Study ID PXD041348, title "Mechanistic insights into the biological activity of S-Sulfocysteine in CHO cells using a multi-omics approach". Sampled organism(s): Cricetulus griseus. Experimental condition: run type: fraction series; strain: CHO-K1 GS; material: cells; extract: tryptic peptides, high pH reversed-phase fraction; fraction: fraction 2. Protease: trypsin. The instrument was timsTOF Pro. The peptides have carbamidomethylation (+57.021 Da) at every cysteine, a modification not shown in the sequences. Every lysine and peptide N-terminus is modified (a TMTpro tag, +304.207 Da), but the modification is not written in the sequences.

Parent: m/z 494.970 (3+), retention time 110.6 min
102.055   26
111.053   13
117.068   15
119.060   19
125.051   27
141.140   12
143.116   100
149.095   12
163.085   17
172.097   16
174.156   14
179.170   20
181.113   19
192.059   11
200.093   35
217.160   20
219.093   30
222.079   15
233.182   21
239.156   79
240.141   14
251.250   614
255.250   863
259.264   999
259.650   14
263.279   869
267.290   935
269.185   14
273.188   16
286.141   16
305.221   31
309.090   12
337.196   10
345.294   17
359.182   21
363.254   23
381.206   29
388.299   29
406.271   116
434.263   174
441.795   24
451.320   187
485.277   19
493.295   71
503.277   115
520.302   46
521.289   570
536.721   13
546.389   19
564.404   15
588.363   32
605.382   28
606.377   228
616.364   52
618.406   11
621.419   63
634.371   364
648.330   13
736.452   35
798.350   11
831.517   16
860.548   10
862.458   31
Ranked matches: {"ESILDGLK": "50%", "ESLIDGIK": "50%"}
Matched peaks (first sequence): immonium E at 102.055, LDG internal at 286.141, y1+ at 451.320, a2+ at 493.295, b2-H2O+ at 503.277, b2+ at 521.289, y2+ at 564.404, a3+ at 606.377, b3-H2O+ at 616.364, y3+ at 621.419, b3+ at 634.371, y4+ at 736.452